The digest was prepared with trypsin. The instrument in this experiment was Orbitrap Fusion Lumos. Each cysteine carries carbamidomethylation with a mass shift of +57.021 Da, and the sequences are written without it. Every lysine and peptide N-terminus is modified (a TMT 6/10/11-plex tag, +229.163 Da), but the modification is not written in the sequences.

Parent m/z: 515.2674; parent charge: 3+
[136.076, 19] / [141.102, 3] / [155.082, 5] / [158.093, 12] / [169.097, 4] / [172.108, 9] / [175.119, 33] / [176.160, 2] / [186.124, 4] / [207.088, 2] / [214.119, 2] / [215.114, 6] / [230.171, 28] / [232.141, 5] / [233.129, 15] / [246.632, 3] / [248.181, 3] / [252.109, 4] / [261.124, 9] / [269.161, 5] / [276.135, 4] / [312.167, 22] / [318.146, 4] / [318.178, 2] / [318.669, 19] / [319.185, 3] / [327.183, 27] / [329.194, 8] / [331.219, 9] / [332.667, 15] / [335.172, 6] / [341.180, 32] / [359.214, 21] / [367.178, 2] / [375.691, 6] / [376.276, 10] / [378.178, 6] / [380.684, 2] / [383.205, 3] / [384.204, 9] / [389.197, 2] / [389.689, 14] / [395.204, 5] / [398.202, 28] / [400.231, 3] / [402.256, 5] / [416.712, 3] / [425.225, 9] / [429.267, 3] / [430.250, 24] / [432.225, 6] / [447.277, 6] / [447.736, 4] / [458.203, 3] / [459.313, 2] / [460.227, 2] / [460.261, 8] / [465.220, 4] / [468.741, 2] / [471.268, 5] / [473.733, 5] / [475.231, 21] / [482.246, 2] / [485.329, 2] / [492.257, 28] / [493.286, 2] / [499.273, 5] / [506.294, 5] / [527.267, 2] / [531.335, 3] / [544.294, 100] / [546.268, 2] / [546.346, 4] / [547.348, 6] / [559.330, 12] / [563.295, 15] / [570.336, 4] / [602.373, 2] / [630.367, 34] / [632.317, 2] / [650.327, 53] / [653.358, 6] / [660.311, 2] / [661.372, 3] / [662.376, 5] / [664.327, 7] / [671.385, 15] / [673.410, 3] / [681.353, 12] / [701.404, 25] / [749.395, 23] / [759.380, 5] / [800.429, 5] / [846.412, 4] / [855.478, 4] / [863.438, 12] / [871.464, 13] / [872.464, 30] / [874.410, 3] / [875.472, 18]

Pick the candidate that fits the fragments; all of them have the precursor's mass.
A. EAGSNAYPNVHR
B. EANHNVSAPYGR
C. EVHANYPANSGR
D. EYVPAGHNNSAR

B
b and y ions with a match: 4 for A, 17 for B, 4 for C and 4 for D.

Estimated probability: 99%
Matched peaks: b3 at 544.29 | y6 at 650.33 | y1 at 175.12 | b4 2+ at 341.18 | b5 2+ at 398.20 | whole tag at 230.17 | y4 at 492.26 | b2 at 430.25 | y7 at 749.40 | b1 at 359.21 | y4-NH3 at 475.23 | immonium Y at 136.08 | y5 at 563.30 | internal PY-CO at 233.13 | b4-NH3 2+ at 332.67 | b5-NH3 2+ at 389.69 | b4 at 681.35 | y8 at 863.44 | y1-NH3 at 158.09 | internal PY at 261.12 | a1 at 331.22 | b4-NH3 at 664.33 | y2-NH3 at 215.11 | a4 at 653.36 | y8 2+ at 432.23 | y3-NH3 at 378.18 | y2 at 232.14 | y3 at 395.20 | a2 at 402.26 | b6 2+ at 447.74 | internal NV-CO at 186.12 | internal PYG at 318.15 | y8-NH3 at 846.41 | internal NHNV at 465.22 | internal NH at 252.11 | internal AP at 169.10 | internal AP-CO at 141.10 | y4 2+ at 246.63 | y6-H2O at 632.32 | y5-NH3 at 546.27 | b7-H2O 2+ at 482.25 | internal NV at 214.12 | b5-H2O 2+ at 389.20 | b3-NH3 at 527.27
Probable co-eluting peptide: ETVAAPGR/2 at m/z 515.30, with y3 at 329.19 | y4 at 400.23 | b2 at 460.26 | y5 at 471.27 | b3 at 559.33 | y6 at 570.34 | b4 at 630.37 | y7 at 671.39 | b5 at 701.40 | b7 at 855.48